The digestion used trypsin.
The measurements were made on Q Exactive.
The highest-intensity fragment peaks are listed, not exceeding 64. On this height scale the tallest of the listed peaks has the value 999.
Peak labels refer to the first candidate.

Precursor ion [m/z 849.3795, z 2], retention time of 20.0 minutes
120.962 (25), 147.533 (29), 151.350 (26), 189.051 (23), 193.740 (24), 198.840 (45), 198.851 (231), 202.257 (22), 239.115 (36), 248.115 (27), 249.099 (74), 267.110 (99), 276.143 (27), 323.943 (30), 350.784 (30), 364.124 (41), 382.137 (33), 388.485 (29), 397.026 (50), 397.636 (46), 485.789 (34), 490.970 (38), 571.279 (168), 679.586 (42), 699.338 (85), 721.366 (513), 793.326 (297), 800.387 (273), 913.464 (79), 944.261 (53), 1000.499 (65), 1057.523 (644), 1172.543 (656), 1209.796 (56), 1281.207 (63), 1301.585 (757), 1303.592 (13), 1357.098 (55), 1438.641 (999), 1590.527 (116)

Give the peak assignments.
- 571.279: y4
- 699.338: y5
- 800.387: y6
- 913.464: y7
- 1000.499: y8
- 1057.523: y9
- 1172.543: y10
- 1301.585: y11
- 1438.641: y12
- 239.115: internal-HE-CO
- 249.099: internal-HE-H2O
- 267.110: internal-HE
- 364.124: internal-HED-H2O
- 382.137: internal-HED

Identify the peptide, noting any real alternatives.
1. MQHEDGSITQHC[Carbamidomethyl]VR (near certain)

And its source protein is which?
Cell division protein DedD (FUT82_00650, A0A0B7GUI1, Treponema phagedenis), residues 70 to 83.

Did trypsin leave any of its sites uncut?
No, none.

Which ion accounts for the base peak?
The peak at m/z 1438.641 belongs to y12, i.e. the last 12 residues (HEDGSITQHCVR), charge 1+.